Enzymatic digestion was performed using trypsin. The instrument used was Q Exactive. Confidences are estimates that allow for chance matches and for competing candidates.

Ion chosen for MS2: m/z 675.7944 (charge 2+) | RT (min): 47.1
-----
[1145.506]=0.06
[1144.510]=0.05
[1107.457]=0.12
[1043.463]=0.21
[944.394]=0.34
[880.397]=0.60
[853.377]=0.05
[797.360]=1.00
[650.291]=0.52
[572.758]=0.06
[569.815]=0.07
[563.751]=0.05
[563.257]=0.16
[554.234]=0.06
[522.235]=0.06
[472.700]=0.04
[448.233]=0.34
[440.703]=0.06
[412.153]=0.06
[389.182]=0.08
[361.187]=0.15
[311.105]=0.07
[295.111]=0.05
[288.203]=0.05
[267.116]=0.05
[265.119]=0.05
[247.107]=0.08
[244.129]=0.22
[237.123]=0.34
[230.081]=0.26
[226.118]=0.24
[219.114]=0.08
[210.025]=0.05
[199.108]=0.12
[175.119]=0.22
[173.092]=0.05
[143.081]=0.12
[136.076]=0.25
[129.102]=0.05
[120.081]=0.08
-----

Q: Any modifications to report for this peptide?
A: Yep: oxidation on M5 and carbamidomethylation on C9.

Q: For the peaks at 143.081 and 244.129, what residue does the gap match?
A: The residue matching the gap of 101.048 is threonine (T), residue mass 101.048.

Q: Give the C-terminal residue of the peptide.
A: Arginine, symbol R.

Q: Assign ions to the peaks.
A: y1 = 175.119 | y2 = 288.203 | y3 = 448.233 | y4 = 563.257 | y5 = 650.291 | y6 = 797.360 | y7 = 944.394 | y7++ = 472.700 | y8 = 1107.457 | b2 = 143.081 | b3 = 244.129 | y7-CH4SO = 880.397 | y7-CH4SO++ = 440.703 | y8-CH4SO = 1043.463 | y9-CH4SO = 1144.510 | b3-H2O = 226.118 | b4-H2O = 389.182 | internal-AT = 173.092 | internal-TY-CO = 237.123 | internal-TY-H2O = 247.107 | internal-TY = 265.119 | internal-M(+15.99)F-CO = 267.116 | internal-M(+15.99)F = 295.111 | internal-YM(+15.99) = 311.105 | internal-TYM(+15.99) = 412.153 | immonium F = 120.081 | immonium Y = 136.076 | y9-CH4SO 13C = 1145.506

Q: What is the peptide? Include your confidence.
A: AATYM(+15.99)FSDC(+57.02)LR
Certainty: 99%

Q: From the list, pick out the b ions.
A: b2 and b3.

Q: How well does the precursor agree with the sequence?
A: A theoretical m/z of 675.7945 puts the error at -0.1 ppm.

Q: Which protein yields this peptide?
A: Probable oxidoreductase EphD (ephD, P9WGS3), residues 479 to 489.

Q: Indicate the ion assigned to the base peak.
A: m/z 797.360 is due to y6, that is, the last 6 residues (FSDCLR), charge 1+.